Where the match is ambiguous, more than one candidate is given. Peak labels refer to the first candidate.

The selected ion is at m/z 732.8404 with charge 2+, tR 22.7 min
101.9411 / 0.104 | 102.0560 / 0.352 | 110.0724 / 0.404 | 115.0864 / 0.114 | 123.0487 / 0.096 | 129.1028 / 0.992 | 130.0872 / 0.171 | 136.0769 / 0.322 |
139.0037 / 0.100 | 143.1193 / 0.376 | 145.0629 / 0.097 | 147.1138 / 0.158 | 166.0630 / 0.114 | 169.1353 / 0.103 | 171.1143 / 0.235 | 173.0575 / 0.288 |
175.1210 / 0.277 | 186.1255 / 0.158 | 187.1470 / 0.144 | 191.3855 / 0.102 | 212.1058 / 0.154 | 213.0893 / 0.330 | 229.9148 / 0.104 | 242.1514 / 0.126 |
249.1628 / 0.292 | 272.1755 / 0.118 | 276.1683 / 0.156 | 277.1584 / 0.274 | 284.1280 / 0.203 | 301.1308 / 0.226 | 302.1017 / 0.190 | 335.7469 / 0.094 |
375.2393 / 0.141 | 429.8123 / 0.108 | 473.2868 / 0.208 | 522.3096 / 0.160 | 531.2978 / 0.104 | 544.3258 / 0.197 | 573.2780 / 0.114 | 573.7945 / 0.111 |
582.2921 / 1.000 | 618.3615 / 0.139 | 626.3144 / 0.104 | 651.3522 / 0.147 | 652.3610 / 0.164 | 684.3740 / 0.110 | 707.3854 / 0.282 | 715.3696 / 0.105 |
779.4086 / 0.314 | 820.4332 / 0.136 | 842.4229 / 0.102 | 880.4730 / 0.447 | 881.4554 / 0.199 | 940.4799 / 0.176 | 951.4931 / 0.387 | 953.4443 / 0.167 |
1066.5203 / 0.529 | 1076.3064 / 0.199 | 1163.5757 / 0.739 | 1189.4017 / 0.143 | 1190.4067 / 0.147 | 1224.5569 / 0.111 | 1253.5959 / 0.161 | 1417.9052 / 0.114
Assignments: y1 at 175.1210; y2 at 276.1683; y3 at 375.2393; y4 at 522.3096; y5 at 651.3522; y6 at 779.4086; y7 at 880.4730; y8 at 951.4931; y9 at 1066.5203; y10 at 1163.5757; y10++ at 582.2921; b2 at 173.0575; b3 at 302.1017; y10-H2O++ at 573.2780; a2 at 145.0629; int. GEP at 284.1280; imm(E) at 102.0560
First choice: DGEPDATQEFVTR
Chance of being right: 99%
Modified residues: none; Chemical formula: C61H93N17O25; Bonds covered: 11 of 12; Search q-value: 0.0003; From protein: ATP-dependent zinc metalloprotease FtsH (ftsH, A0A4P6HID3); Location: 72-84; Observed mass: 1463.666 Da; Stretches of unproven order: D1-G2

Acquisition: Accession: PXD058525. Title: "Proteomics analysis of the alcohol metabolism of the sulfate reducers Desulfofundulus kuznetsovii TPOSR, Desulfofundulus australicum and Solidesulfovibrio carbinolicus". Sample details: material: cells; genotype: wild type; treatment: electron donor: methanol; dose: 20 mM; medium: sulfate basal medium with cobalt and vitamin B12; time: mid-exponential phase. Digestion was done with trypsin. Instrument = Orbitrap Exploris 480; fragmentation = HCD.